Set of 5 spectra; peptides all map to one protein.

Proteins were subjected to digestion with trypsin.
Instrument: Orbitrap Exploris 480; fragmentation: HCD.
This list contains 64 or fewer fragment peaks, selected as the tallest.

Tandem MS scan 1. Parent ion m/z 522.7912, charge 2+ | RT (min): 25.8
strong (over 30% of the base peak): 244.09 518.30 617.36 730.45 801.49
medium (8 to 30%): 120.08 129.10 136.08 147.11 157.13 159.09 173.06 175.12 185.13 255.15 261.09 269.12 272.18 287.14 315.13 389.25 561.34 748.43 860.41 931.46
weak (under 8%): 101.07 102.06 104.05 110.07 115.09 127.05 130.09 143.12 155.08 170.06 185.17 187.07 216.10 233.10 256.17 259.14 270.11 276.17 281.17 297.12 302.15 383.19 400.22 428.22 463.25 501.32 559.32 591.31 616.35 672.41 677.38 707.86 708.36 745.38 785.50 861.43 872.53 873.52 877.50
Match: GDAALVELTR (confidence 99%)
Marked peaks: imm(E) = 102.06, int AL-CO = 157.13, b2+ = 173.06, y1+ = 175.12, int AL = 185.13, int DA = 187.07, a3+ = 216.10, b3+ = 244.09, int AAL = 256.17, y2-NH3+ = 259.14, y2+ = 276.17, a4+ = 287.14, b4-H2O+ = 297.12, b4+ = 315.13, y3+ = 389.25, a5+ = 400.22, b5+ = 428.22, y4+ = 518.30, y5+ = 617.36, y6+ = 730.45, y7+ = 801.49, y8+ = 872.53

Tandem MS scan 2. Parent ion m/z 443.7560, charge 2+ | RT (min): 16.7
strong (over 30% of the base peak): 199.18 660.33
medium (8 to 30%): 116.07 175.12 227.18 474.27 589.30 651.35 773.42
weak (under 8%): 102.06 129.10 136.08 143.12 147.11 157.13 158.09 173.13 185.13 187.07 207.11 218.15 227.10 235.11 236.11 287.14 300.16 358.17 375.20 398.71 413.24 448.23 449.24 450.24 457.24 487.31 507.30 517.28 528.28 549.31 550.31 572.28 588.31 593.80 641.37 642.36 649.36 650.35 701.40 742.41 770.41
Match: ILADVAER (confidence 99%)
Marked peaks: imm(E) = 102.06, int LA-CO = 157.13, y1-NH3+ = 158.09, y1+ = 175.12, int LA = 185.13, int AD = 187.07, a2+ = 199.18, b2+ = 227.18, y2-NH3+ = 287.14, int LAD = 300.16, y3-NH3+ = 358.17, y3+ = 375.20, b4+ = 413.24, y4-NH3+ = 457.24, y4+ = 474.27, y5+ = 589.30, y6+ = 660.33, y7+ = 773.42

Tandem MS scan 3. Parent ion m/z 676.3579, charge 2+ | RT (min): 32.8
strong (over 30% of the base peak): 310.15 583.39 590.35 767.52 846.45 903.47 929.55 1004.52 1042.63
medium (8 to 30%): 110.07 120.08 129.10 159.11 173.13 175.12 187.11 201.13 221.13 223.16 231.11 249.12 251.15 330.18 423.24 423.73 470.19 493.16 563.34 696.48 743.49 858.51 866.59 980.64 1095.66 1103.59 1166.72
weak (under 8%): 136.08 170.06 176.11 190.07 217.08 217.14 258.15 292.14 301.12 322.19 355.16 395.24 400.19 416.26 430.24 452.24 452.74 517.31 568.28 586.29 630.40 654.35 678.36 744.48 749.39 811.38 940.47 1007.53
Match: FTVTGPADFGALR (confidence 99%)
Marked peaks: imm(F) = 120.08, y1+ = 175.12, a2+ = 221.13, b2-H2O+ = 231.11, b2+ = 249.12, b3-H2O+ = 330.18, y4+ = 416.26, y8++ = 423.73, y9++ = 452.24, y5+ = 563.34, y6+ = 678.36, y7+ = 749.39, y8+ = 846.45, y9+ = 903.47, y10+ = 1004.52, y11+ = 1103.59
Another precursor seems to contribute: SVADNVALPLVVR, charge 2, m/z 676.90; its peaks: b2+ = 187.11, b3+ = 258.15, y5+ = 583.39, b6+ = 586.29, y6+ = 696.48, y7+ = 767.52, y8+ = 866.59, y9+ = 980.64, y10+ = 1095.66

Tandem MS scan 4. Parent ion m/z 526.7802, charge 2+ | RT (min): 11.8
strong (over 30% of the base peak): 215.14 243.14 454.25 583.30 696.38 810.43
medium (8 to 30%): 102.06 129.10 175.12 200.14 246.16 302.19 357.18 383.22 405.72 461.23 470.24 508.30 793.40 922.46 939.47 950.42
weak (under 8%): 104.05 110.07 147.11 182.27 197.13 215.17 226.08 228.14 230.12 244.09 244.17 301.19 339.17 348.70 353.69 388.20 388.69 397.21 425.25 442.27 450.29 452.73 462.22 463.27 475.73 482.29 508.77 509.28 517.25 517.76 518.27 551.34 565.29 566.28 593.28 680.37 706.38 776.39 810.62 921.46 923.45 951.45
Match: LENLEAHAR (confidence 99%)
Marked peaks: imm(E) = 102.06, imm(H) = 110.07, y1+ = 175.12, int NL-CO = 200.14, a2+ = 215.14, int EN-H2O = 226.08, int NL = 228.14, b2+ = 243.14, int EN = 244.09, y2+ = 246.16, y6++ = 348.70, b3+ = 357.18, y3+ = 383.22, y7-NH3++ = 397.21, y7++ = 405.72, y4+ = 454.25, y8-H2O++ = 461.23, y8++ = 470.24, y5-H2O+ = 565.29, y5+ = 583.30, y6+ = 696.38, y7-NH3+ = 793.40, y7+ = 810.43, y8-H2O+ = 921.46, y8+ = 939.47

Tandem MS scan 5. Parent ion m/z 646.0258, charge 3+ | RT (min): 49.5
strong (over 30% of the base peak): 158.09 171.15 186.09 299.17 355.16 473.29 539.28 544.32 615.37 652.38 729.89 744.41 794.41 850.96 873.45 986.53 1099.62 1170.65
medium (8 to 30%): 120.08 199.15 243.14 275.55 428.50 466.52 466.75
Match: NAIPAADLAIIEEAAANIR (confidence 99%)
Marked peaks: a2+ = 158.09, b2+ = 186.09, int IE = 243.14, b3+ = 299.17, int PAAD = 355.16, y4+ = 473.29, int PAADLA = 539.28, y5+ = 544.32, y6+ = 615.37, y7+ = 744.41, y8+ = 873.45, y9+ = 986.53, y10+ = 1099.62, y11+ = 1170.65

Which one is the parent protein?
Histidinol dehydrogenase (hisD, A0A4P6HKZ9, Solidesulfovibrio carbinolicus).

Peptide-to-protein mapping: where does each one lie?
FTVTGPADFGALR (6-18), ILADVAER (38-45), GDAALVELTR (46-55), NAIPAADLAIIEEAAANIR (79-97), LENLEAHAR (419-427).

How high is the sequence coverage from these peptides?
They account for 59 of the protein's 434 residues (14%).